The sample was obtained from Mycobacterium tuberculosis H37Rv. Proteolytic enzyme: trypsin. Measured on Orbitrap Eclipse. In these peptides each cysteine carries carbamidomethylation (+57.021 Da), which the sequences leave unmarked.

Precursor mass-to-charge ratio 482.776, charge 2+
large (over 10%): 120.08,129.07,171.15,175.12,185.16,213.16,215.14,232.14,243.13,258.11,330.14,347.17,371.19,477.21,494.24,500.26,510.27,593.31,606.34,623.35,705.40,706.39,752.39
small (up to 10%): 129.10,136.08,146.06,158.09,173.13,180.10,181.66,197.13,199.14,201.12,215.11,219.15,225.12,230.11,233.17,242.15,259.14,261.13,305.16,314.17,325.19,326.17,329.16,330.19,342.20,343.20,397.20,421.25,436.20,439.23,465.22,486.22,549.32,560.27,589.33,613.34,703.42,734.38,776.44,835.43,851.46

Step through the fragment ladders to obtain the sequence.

A neutral mass of 963.537 Da follows from the precursor at m/z 482.776 with charge 2+.

y series, read from the C-terminus, starting from water plus a proton (19.018):
y1 175.12: +156.10 = R
y3 439.23: +264.11 = possibly T + Y (order not shown)
y4 510.27: +71.04 = A
y5 623.35: +113.08 = L/I
y6 752.39: +129.04 = E
y7 851.46: +99.07 = V
The whole peptide (MH+) lies 113.08 above the last y ion, matching L/I

b series, read from the N-terminus, beginning at a proton (1.007):
b2 213.16: +212.15 = possibly L/I + V (order not shown)
b3 342.20: +129.04 = E

From these steps alone: LVELA[264.11]R. L is written for L/I.

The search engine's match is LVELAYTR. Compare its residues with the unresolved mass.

264.11: YT, 264.111 by calculation
Total: 963.539 Da calculated, 963.537 Da from the precursor.

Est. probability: 0.99
Ion assignments: 136.08 = Imm-Y; 158.09 = y1-NH3+; 175.12 = y1+; 185.16 = a2+; 213.16 = b2+; 259.14 = y2-NH3+; 342.20 = b3+; 439.23 = y3+; 510.27 = y4+; 623.35 = y5+; 734.38 = y6-H2O+; 752.39 = y6+; 851.46 = y7+
Apparently also in the isolation window: VVDGDGQAVGGAFVR, charge 3, m/z 482.92; its peaks: 199.14 = b2+; 314.17 = b3+; 371.19 = b4+; 421.25 = y3+; 486.22 = b5+; 549.32 = y5+; 606.34 = y6+; 705.40 = y7+; 776.44 = y8+